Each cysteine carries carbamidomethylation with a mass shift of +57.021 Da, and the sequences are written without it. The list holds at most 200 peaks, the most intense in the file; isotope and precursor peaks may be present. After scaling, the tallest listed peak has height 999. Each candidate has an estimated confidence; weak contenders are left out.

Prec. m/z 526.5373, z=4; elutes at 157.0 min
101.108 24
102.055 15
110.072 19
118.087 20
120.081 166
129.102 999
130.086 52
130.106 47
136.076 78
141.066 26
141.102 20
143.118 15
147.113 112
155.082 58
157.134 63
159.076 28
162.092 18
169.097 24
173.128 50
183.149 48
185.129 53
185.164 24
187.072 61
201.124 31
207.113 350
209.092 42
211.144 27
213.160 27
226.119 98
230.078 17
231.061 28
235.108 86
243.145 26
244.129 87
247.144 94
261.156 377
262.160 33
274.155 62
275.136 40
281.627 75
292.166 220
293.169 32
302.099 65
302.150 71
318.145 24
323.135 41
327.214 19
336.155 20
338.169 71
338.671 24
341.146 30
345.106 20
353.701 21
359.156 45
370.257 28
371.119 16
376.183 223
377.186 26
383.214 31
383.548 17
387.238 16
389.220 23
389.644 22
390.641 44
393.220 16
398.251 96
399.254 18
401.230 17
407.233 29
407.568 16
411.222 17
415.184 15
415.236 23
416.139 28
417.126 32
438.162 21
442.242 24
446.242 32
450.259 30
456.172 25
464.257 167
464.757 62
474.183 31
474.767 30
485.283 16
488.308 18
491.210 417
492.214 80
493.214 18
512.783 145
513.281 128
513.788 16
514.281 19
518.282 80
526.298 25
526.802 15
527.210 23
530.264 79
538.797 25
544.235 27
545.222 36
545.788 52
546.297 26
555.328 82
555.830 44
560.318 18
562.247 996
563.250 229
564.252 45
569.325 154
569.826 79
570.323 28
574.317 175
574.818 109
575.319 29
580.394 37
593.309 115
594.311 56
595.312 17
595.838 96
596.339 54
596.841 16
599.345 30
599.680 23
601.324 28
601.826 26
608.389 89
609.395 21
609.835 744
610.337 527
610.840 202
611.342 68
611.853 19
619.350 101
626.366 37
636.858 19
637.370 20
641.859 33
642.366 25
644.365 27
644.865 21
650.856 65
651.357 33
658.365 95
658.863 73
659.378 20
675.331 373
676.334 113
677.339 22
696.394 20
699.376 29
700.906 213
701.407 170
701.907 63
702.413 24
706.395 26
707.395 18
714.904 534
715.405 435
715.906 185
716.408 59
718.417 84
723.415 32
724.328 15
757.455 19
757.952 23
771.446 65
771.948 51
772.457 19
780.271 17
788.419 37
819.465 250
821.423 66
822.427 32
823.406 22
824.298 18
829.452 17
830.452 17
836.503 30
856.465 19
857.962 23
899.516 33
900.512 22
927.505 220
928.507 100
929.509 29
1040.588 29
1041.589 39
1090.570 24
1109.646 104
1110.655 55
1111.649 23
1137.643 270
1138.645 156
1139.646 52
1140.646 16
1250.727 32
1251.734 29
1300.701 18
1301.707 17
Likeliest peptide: KYPGFLDVRAAPLLADDNK, confident, 99%
Mods: none
Calculated monoisotopic mass: 2102.1160 Da
Precursor mass error: +1.9 ppm
Bonds covered: 16 of 18
Protein: Arylacetamide deacetylase (AADAC, P22760)
Location: 310-328
Assigned peaks:
* 101.11 = a1+
* 120.08 = imm F
* 129.10 = y1-H2O+
* 130.09 = y1-NH3+
* 130.11 = y1-H2O+ isotope
* 136.08 = imm Y
* 141.10 = int AP-CO
* 147.11 = y1+
* 155.08 = int PG
* 157.13 = int LA-CO
* 159.08 = int AD-CO
* 169.10 = int AP
* 183.15 = int PL-CO
* 185.13 = int LA
* 187.07 = int AD
* 211.14 = int PL
* 230.08 = int DN
* 231.06 = int DD
* 243.15 = y2-H2O+
* 244.13 = y2-NH3+
* 261.16 = y2+
* 262.16 = y2+ isotope
* 274.16 = b2-H2O+
* 275.14 = b2-NH3+
* 281.63 = y5++
* 292.17 = b2+
* 293.17 = b2+ isotope
* 302.10 = int ADD
* 302.15 = int PGF
* 318.15 = int YPG
* 327.21 = int VRA
* 338.17 = y6++
* 338.67 = y6++ isotope
* 345.11 = int DDN
* 353.70 = b6++
* 359.16 = y3-NH3+
* 376.18 = y3+
* 377.19 = y3+ isotope
* 383.21 = b10+++
* 383.55 = b10+++ isotope
* 389.22 = b3+
* 398.25 = int VRAA
* 399.25 = int VRAA isotope
* 415.18 = int LADD
* 415.24 = int PGFL
* 416.14 = int ADDN
* 442.24 = int DVRA
* 446.24 = b4+
* 474.18 = y4-NH3+
* 491.21 = y4+
* 492.21 = y4+ isotope
* 493.21 = y4+ 2nd isotope
* 530.26 = int PGFLD
* 538.80 = b9++
* 544.24 = y5-H2O+
* 545.22 = y5-NH3+
* 562.25 = y5+
* 563.25 = y5+ isotope
* 564.25 = y5+ 2nd isotope
* 574.32 = b10++
* 574.82 = b10++ isotope
* 575.32 = b10++ 2nd isotope
* 593.31 = b5+
* 594.31 = b5+ isotope
* 595.31 = b5+ 2nd isotope
* 601.32 = b11-NH3++
* 601.83 = b11-NH3++ isotope
* 609.84 = b11++
* 610.34 = b11++ isotope
* 610.84 = b11++ 2nd isotope
* 611.34 = b11++ 3rd isotope
* 641.86 = y12++
* 642.37 = y12++ isotope
* 658.37 = b12++
* 658.86 = b12++ isotope
* 675.33 = y6+
* 676.33 = y6+ isotope
* 677.34 = y6+ 2nd isotope
* 699.38 = y13++
* 706.40 = b6+
* 707.40 = b6+ isotope
* 714.90 = b13++
* 715.41 = b13++ isotope
* 715.91 = b13++ 2nd isotope
* 716.41 = b13++ 3rd isotope
* 771.45 = b14++
* 771.95 = b14++ isotope
* 772.46 = b14++ 2nd isotope
* 788.42 = y7+
* 821.42 = b7+
* 822.43 = b7+ isotope
* 829.45 = y15++
* 857.96 = y16++

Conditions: The sample under study is from Homo sapiens. Sample conditions: method: Q Exactive, LC-MS/MS. Protein digestion was performed with trypsin. Fragmentation type: HCD.